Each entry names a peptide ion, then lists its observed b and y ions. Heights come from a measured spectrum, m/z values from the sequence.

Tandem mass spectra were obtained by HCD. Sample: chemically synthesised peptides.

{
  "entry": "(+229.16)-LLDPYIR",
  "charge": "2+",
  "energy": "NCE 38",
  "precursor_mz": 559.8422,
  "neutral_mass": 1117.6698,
  "data": {"175.119": [0.17, "y1"],"288.203": [0.02, "y2"],"343.254": [0.10, "b1"],"456.338": [0.07, "b2"],"548.319": [1.00, "y4"],"571.365": [0.75, "b3"],"668.418": [0.04, "b4"],"776.430": [0.01, "y6"],"831.481": [0.06, "b5"]}
}

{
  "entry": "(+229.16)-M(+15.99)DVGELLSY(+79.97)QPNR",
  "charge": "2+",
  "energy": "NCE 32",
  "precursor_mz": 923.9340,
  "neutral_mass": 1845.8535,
  "data": {"175.119": [1.00, "y1"],"289.162": [0.10, "y2"],"377.206": [0.35, "b1"],"386.215": [0.96, "y3"],"492.233": [0.77, "b2"],"514.273": [0.25, "y4"],"591.301": [0.36, "b3"],"648.322": [0.11, "b4"],"757.303": [0.29, "y5"],"777.365": [0.33, "b5"],"844.335": [0.60, "y6"],"890.449": [0.27, "b6"],"957.419": [0.43, "y7"],"1003.533": [0.21, "b7"],"1070.503": [0.45, "y8"],"1090.565": [0.15, "b8"],"1199.546": [0.11, "y9"],"1256.567": [0.69, "y10"],"1355.635": [0.79, "y11"],"1461.653": [0.17, "b10"],"1470.662": [0.36, "y12"],"1672.749": [0.22, "b12"]}
}

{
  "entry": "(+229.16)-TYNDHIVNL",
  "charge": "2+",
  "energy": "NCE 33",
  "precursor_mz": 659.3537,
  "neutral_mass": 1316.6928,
  "data": {"246.145": [0.04, "y2"],"345.213": [0.02, "y3"],"430.709": [1.00, "b5++"],"487.251": [0.35, "b6++"],"536.785": [0.15, "b7++"],"593.806": [0.09, "b8++"],"608.324": [0.02, "b3"],"723.351": [0.24, "b4"],"860.410": [0.15, "b5"],"973.494": [0.03, "b6"]}
}

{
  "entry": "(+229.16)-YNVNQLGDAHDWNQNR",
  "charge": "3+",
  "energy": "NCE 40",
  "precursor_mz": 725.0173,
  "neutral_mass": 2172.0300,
  "data": {"175.119": [0.17, "y1"],"289.162": [0.06, "y2"],"393.234": [0.26, "b1"],"417.220": [0.08, "y3"],"485.218": [0.09, "y7++"],"507.276": [1.00, "b2"],"531.263": [0.15, "y4"],"606.345": [0.52, "b3"],"717.343": [0.66, "y5"],"720.388": [0.51, "b4"],"727.332": [0.01, "y12++"],"728.855": [0.02, "b11++"],"832.370": [0.42, "y6"],"848.446": [0.28, "b5"],"961.530": [0.04, "b6"],"969.429": [0.10, "y7"],"1018.552": [0.03, "b7"],"1040.466": [0.16, "y8"],"1133.579": [0.15, "b8"],"1155.493": [0.04, "y9"],"1204.616": [0.02, "b9"],"1212.514": [0.14, "y10"],"1325.598": [0.03, "y11"]}
}

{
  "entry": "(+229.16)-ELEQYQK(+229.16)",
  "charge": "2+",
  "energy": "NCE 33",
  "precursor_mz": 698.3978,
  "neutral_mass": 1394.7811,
  "data": {"359.213": [1.00, "b1"],"376.276": [0.79, "y1"],"472.297": [0.43, "b2"],"504.334": [0.52, "y2"],"601.339": [0.77, "b3"],"667.398": [0.79, "y3"],"729.398": [0.62, "b4"],"795.456": [0.51, "y4"],"892.461": [0.35, "b5"],"924.499": [0.36, "y5"],"1020.520": [0.20, "b6"],"1037.583": [0.30, "y6"]}
}

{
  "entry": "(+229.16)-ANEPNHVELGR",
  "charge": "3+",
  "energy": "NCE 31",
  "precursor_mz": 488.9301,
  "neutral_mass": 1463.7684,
  "data": {"175.119": [0.08, "y1"],"232.140": [0.06, "y2"],"301.207": [0.04, "b1"],"345.224": [0.22, "y3"],"355.701": [0.47, "y6++"],"412.722": [0.04, "y7++"],"415.250": [0.12, "b2"],"446.727": [0.71, "b6++"],"461.249": [0.29, "y8++"],"474.267": [1.00, "y4"],"496.262": [0.18, "b7++"],"544.293": [0.82, "b3"],"560.783": [0.16, "b8++"],"573.336": [0.92, "y5"],"582.791": [0.02, "y10++"],"617.325": [0.04, "b9++"],"641.346": [0.04, "b4"],"645.836": [0.04, "b10++"],"710.394": [0.27, "y6"],"755.389": [0.82, "b5"],"824.437": [0.08, "y7"],"921.490": [0.06, "y8"]}
}

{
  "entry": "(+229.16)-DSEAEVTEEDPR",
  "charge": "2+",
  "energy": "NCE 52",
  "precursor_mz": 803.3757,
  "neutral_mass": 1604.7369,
  "data": {"175.119": [1.00, "y1"],"272.172": [0.94, "y2"],"345.197": [0.19, "b1"],"432.229": [0.12, "b2"],"561.272": [0.27, "b3"],"632.309": [0.13, "b4"],"761.352": [0.13, "b5"],"860.420": [0.01, "b6"]}
}

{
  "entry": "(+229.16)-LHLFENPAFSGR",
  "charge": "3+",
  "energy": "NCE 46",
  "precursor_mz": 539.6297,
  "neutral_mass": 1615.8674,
  "data": {"175.119": [0.11, "y1"],"232.140": [0.04, "y2"],"240.660": [0.17, "b2++"],"297.202": [0.06, "b3++"],"317.669": [0.01, "y6++"],"319.172": [0.09, "y3"],"343.254": [0.56, "b1"],"370.736": [0.01, "b4++"],"435.258": [0.02, "b5++"],"466.241": [0.16, "y4"],"480.313": [1.00, "b2"],"537.278": [0.16, "y5"],"593.397": [0.19, "b3"],"634.331": [0.29, "y6"],"740.466": [0.03, "b4"],"748.374": [0.05, "y7"],"869.508": [0.01, "b5"],"877.416": [0.03, "y8"],"1024.485": [0.01, "y9"]}
}